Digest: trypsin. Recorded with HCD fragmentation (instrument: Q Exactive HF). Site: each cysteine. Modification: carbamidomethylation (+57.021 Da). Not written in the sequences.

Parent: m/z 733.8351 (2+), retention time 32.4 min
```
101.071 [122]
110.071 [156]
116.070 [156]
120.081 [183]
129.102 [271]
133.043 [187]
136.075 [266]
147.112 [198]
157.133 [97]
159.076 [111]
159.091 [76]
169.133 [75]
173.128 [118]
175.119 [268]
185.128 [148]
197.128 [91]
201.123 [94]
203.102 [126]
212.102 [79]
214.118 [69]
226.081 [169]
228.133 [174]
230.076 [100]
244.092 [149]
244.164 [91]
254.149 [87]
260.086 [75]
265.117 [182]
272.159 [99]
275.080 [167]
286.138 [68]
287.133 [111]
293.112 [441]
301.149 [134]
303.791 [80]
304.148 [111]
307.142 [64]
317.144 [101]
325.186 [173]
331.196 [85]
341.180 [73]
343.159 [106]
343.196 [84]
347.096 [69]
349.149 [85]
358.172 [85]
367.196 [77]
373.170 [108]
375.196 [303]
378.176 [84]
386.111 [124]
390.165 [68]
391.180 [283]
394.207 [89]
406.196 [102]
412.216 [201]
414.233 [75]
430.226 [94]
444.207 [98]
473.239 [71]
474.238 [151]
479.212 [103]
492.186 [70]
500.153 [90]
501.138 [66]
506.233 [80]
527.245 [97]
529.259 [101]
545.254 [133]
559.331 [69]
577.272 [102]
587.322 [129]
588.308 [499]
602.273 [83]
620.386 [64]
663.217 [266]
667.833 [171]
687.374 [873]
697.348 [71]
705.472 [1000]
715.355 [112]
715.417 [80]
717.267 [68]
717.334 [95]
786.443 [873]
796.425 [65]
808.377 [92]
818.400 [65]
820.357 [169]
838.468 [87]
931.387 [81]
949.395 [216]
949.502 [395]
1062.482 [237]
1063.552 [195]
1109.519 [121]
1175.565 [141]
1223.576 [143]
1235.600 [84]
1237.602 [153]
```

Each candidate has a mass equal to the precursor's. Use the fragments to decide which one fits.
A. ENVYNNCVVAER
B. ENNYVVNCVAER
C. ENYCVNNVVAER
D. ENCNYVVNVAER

D, sequence ENCNYVVNVAER. The number of matched b and y ions is 6 for A, 5 for B, 5 for C and 9 for D.

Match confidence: very strong, 99%
Ions assigned: [(133.043, "immonium C(cam)"), (136.075, "immonium Y"), (175.119, "y(1)"), (226.081, "b(2)-H2O"), (244.092, "b(2)"), (287.133, "y(2)-NH3"), (358.172, "y(3)-NH3"), (375.196, "y(3)"), (386.111, "b(3)-H2O"), (500.153, "b(4)-H2O"), (501.138, "b(4)-NH3"), (588.308, "y(5)"), (663.217, "b(5)-H2O"), (687.374, "y(6)"), (786.443, "y(7)"), (949.502, "y(8)"), (1063.552, "y(9)"), (1223.576, "y(10)")]